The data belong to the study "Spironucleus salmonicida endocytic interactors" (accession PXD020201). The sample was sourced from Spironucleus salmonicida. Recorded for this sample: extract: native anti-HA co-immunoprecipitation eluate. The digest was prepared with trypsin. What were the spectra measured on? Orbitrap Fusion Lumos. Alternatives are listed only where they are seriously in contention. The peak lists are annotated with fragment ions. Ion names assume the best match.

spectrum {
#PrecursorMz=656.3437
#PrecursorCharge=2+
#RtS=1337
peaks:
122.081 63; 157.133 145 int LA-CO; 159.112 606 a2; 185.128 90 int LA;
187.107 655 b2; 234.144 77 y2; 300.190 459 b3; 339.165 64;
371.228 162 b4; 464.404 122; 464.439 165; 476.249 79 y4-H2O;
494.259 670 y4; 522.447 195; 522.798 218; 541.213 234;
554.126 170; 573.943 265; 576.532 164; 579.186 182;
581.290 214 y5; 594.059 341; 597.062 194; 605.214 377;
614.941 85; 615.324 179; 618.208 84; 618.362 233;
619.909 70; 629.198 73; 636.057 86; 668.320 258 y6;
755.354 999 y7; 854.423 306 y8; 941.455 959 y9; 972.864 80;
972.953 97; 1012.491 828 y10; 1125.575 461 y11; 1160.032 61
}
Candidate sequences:
1. SVLASVSSSPYSK	0.99
Elemental formula: C57H94N14O21
Error: +0.8 ppm
Bonds covered: 9 of 12
Precursor neutral mass: 1310.673 Da